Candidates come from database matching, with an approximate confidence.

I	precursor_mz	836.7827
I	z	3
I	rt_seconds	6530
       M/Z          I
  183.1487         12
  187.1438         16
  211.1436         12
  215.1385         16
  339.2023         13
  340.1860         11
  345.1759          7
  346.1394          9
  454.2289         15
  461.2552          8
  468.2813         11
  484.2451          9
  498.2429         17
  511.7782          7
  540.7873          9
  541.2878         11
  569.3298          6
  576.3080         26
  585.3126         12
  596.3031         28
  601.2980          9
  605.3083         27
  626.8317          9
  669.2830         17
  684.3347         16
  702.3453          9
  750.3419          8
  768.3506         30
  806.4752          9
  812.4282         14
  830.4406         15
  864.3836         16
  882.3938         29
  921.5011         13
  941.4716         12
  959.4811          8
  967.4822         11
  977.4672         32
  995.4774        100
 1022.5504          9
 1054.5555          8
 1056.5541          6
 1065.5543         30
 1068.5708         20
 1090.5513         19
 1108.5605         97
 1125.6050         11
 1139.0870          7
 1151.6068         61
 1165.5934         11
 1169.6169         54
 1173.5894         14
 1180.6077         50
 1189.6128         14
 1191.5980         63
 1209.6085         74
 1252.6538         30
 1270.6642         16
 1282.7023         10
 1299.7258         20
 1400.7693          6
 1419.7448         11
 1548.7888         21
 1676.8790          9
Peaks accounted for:
1299.7258 → y_11
1400.7693 → y_12 +T
669.2830 → b_6
768.3506 → b_7 +V
882.3938 → b_8 +N
995.4774 → b_9 +L
498.2429 → b_9++
1108.5605 → b_10 +I
1209.6085 → b_11 +T
605.3083 → b_11++
1419.7448 → b_13 +PL
1548.7888 → b_14 +E
1676.8790 → b_15 +K
215.1385 → y_2-H2O
1282.7023 → y_11-NH3
750.3419 → b_7-H2O
864.3836 → b_8-H2O
977.4672 → b_9-H2O
1090.5513 → b_10-H2O
1191.5980 → b_11-H2O
596.3031 → b_11-H2O++
1056.5541 → b_19-NH3++
1180.6077 → b_21-NH3++
967.4822 → a_9
183.1487 → int. PL-CO
211.1436 → int. PL
339.2023 → int. PLQ
340.1860 → int. PLE
468.2813 → int. PLEK
Hits:
- ESVTDHVNLITPLEKPLQNFTL (0.90)
Chemical formula: C113H182N28O36 | Calculated mass: 2507.3272 Da | Mass error: -0.4 ppm | Intensity explained: 59% | Cleavages seen: 9 of 21 | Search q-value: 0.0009 | Protein: Serum amyloid P-component (APCS, P02743) | Location: 33-54 | Organism: Homo sapiens | Precursor neutral mass: 2507.326 Da | Cleavage: one end was not made by the enzyme | Order taken from the database: E1-H6, P12-L13, P16-L22

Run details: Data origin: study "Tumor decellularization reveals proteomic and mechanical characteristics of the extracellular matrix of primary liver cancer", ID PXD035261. In terms of species, the sample is from Homo sapiens. Digestion was done with trypsin. Recorded with HCD fragmentation (instrument: Orbitrap Fusion Lumos).